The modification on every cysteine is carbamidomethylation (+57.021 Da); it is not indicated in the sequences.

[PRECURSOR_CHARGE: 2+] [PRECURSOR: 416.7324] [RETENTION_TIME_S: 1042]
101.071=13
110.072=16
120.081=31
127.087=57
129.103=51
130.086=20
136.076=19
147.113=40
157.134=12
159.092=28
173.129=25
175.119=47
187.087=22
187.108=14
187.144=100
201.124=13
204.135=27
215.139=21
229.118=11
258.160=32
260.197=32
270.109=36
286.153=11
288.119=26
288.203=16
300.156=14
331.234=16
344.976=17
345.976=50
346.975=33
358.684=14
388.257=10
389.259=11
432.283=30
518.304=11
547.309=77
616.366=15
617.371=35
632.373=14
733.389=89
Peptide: VWDTALK (secure, 99%)
Molecular formula: C39H61N9O11 | Calculated mass: 831.4491 Da | Mass error: +1.4 ppm | Explained intensity: 44% | Species: Vibrio cholerae | Observed mass: 831.450 Da | Residues the ladder does not order: none
Peaks accounted for: y1 = 147.113 | y2 = 260.197 | y3 = 331.234 | y4 = 432.283 | y5 = 547.309 | y6 = 733.389 | b2 = 286.153 | y1-H2O = 129.103 | y1-NH3 = 130.086 | y6-NH3++ = 358.684 | a2 = 258.160 | internal DTA-H2O = 270.109 | internal DTA = 288.119 | Imm-W = 159.092

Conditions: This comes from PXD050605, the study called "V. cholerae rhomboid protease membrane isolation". The analysed material came from Vibrio cholerae O1 biovar El Tor str. N16961. Sample details: strain: N16961; material: membrane fraction; fraction: gel band 10. The proteins underwent trypsin digestion. For these measurements the instrument was Orbitrap Fusion Lumos.